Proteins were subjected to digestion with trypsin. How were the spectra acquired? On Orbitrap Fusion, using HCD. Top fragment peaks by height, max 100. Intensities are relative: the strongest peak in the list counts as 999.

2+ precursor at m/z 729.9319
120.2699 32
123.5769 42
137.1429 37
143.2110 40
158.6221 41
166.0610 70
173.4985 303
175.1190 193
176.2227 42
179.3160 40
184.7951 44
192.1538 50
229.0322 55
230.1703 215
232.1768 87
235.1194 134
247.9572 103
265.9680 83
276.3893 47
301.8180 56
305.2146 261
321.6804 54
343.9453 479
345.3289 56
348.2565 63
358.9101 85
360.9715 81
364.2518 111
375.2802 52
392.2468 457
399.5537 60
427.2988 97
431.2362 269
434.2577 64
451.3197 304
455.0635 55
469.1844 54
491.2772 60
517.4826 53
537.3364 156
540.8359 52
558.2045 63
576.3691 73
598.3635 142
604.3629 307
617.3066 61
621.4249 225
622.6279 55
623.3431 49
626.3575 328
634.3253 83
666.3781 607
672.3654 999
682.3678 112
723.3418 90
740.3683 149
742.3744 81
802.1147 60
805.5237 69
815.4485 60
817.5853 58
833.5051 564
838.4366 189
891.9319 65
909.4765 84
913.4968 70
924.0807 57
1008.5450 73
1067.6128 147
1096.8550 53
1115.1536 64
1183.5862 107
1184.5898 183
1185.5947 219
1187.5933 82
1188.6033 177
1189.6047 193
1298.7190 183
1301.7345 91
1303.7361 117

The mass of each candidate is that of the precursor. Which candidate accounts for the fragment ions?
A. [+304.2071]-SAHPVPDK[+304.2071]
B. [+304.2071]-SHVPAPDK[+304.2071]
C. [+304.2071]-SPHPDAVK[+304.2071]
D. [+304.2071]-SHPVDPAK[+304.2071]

Choice C, [+304.2071]-SPHPDAVK[+304.2071].

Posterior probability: 85%
Identified fragments:
m/z 451.3197: y1
m/z 621.4249: y3
m/z 833.5051: y5
m/z 1067.6128: y7
m/z 392.2468: b1
m/z 626.3575: b3
m/z 838.4366: b5
m/z 909.4765: b6
m/z 1008.5450: b7
m/z 364.2518: a1
m/z 598.3635: a3
m/z 617.3066: internal PHPDAV
m/z 305.2146: tag ion